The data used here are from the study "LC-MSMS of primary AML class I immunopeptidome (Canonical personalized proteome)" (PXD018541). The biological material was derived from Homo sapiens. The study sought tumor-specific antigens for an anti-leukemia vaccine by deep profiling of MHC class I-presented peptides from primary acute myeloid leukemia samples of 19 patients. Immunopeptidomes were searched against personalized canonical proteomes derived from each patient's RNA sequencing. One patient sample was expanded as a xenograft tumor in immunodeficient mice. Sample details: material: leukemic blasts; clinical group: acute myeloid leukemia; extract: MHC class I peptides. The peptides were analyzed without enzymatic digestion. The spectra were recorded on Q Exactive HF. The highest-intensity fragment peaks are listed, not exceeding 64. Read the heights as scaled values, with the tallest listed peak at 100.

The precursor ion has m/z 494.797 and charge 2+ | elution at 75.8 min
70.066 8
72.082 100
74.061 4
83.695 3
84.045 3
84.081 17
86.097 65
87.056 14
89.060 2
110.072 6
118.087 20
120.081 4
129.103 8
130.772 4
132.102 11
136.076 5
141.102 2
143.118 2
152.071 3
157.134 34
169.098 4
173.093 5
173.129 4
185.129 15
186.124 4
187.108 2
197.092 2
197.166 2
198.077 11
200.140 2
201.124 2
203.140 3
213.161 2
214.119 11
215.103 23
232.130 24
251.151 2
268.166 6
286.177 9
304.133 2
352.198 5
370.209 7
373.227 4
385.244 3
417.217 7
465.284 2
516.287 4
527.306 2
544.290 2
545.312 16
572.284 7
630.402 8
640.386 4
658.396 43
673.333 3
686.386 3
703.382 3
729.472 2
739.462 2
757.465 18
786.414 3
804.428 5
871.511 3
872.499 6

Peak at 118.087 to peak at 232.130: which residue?
The observed gap, 114.043, agrees with the residue mass of asparagine (N), 114.043.

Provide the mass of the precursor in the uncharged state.
By the relation M = (m/z − 1.00728) × 2, M is 987.579 Da.

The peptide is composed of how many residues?
It contains 9 residues.

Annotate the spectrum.
72.08  imm(V)
74.06  imm(T)
84.08  imm(K-NH3)
86.10  imm(L/I)
87.06  imm(N)
118.09  y1
157.13  internal AL-CO
173.09  internal TA
185.13  internal AL
213.16  internal LV
214.12  y2-H2O
215.10  y2-NH3
232.13  y2
268.17  internal TAL-H2O
286.18  internal TAL
304.13  internal MTA
373.23  b3
385.24  internal TALV
417.22  internal LMTA
527.31  b5-H2O
545.31  b5
630.40  a6
640.39  b6-H2O
658.40  b6
729.47  a7
739.46  b7-H2O
757.47  b7
871.51  b8

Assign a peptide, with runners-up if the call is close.
  KLMTALVNV (99%)

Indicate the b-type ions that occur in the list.
b3, b5, b6, b7 and b8.